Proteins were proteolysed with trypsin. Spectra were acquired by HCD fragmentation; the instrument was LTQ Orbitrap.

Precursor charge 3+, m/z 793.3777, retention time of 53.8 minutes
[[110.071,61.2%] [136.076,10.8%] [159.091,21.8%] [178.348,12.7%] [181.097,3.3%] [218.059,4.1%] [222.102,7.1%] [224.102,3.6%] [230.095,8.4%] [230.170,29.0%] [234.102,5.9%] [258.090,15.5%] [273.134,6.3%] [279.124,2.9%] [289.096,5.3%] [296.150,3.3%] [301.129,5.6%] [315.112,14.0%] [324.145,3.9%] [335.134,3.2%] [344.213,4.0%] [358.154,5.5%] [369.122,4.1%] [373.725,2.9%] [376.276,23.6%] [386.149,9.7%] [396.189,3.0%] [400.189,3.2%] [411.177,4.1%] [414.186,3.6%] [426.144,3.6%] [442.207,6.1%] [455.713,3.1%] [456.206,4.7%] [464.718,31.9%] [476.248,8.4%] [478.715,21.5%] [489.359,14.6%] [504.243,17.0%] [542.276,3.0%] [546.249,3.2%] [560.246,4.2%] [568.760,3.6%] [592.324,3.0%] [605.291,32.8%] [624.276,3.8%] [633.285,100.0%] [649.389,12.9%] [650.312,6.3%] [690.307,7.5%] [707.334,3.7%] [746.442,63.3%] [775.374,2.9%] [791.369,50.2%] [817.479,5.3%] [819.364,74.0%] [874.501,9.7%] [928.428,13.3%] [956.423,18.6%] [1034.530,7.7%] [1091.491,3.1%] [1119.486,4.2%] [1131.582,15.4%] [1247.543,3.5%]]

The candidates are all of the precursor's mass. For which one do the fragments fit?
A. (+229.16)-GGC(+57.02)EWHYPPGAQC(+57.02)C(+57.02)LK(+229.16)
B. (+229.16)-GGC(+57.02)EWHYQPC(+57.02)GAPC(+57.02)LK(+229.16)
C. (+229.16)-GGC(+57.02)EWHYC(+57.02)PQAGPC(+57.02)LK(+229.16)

Candidate B: (+229.16)-GGC(+57.02)EWHYQPC(+57.02)GAPC(+57.02)LK(+229.16).

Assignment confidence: very strong
Fragment assignments: 110.07 [imm(H)]; 136.08 [imm(Y)]; 159.09 [imm(W)]; 218.06 [int(GC(+57.02))]; 230.10 [int(PC(+57.02)-CO)]; 230.17 [tag ion]; 258.09 [int(PC(+57.02))]; 273.13 [int(HY-CO)]; 289.10 [int(C(+57.02)GA)]; 296.15 [int(WH-CO)]; 301.13 [int(HY)]; 315.11 [int(PC(+57.02)G)]; 324.15 [int(WH)]; 344.21 [b2]; 373.73 [y4++]; 376.28 [y1]; 386.15 [int(QPC(+57.02))]; 476.25 [a3]; 478.72 [b6++]; 489.36 [y2]; 504.24 [b3]; 560.25 [b7++]; 605.29 [a4]; 624.28 [b8++]; 633.29 [b4]; 649.39 [y3]; 746.44 [y4]; 791.37 [a5]; 817.48 [y5]; 819.36 [b5]; 874.50 [y6]; 928.43 [a6]; 956.42 [b6]; 1034.53 [y7]; 1091.49 [a7]; 1119.49 [b7]; 1131.58 [y8]; 1247.54 [b8]